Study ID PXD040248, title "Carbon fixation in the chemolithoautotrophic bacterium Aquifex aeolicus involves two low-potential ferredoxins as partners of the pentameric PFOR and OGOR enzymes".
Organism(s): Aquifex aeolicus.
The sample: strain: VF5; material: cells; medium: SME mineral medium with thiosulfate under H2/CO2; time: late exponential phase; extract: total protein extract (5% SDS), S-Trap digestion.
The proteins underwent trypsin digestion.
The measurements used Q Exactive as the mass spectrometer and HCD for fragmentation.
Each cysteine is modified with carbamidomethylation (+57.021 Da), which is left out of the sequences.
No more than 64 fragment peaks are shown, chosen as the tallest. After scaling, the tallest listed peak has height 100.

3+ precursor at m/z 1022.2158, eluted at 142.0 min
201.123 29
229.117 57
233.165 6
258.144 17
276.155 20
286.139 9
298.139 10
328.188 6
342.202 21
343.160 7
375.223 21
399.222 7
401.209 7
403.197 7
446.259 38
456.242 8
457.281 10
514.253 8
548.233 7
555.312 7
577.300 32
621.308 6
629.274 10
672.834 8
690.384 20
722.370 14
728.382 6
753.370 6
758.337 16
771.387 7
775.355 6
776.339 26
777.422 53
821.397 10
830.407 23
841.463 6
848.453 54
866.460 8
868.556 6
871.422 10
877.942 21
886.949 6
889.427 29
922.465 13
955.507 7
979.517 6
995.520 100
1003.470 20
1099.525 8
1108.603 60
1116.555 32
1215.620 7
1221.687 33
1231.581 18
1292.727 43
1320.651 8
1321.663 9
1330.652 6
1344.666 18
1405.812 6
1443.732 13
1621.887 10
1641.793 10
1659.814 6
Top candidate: DLLGDDFINIDLVDTIALIFASLMAVEK
Assignment confidence: 0.90
Modifications: none
Chemical formula: C140H226N30O44S
Monoisotopic mass: 3063.6090 Da
Cleavages seen: 24 of 27
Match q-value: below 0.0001
From protein: Uncharacterized protein aq_545 (aq_545, O66822)
Residues the ladder does not order: D1-L2, D14-T15, E27-K28
Fragment ions: 201.12 a2 | 229.12 b2 | 258.14 y2-H2O | 276.16 y2 | 286.14 int. LGD | 328.19 int. DLV | 342.20 b3 | 343.16 int. NID | 375.22 y3 | 399.22 b4 | 403.20 int. ASLM | 446.26 y4 | 456.24 int. INID | 514.25 b5 | 577.30 y5 | 629.27 b6 | 690.38 y6 | 758.34 b7-H2O | 776.34 b7 | 777.42 y7 | 848.45 y8 | 871.42 b8-H2O | 889.43 b8 | 995.52 y9 | 1003.47 b9 | 1099.53 b10-NH3 | 1108.60 y10 | 1116.56 b10 | 1221.69 y11 | 1231.58 b11 | 1292.73 y12 | 1344.67 b12 | 1405.81 y13 | 1443.73 b13 | 1621.89 y15 | 1641.79 b15-H2O | 1659.81 b15